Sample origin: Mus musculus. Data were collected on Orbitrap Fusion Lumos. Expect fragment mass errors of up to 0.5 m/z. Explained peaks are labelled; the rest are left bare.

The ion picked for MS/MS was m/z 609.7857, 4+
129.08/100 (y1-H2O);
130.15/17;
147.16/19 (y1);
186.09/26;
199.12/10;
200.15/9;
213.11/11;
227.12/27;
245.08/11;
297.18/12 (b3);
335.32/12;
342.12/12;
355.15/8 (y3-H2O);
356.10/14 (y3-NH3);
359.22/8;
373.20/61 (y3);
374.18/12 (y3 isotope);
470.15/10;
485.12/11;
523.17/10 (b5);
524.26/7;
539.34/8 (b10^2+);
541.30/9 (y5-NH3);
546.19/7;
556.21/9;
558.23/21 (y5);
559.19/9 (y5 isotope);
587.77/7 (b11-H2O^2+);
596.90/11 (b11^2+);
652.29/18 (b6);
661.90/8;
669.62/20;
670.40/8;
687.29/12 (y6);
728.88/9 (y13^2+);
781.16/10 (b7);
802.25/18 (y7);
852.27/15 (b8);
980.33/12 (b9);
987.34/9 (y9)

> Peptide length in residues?
The peptide has 22 residues.

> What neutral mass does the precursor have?
It comes to 2435.114 Da, via (m/z − 1.00728) × 4.

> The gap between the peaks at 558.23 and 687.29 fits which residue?
Gap of 129.06 observed, consistent with residue mass 129.04 for glutamate (E).

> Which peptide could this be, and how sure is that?
1. (-nh3)-QGKPEEEAKPDEQGQDEGKPEK: 99%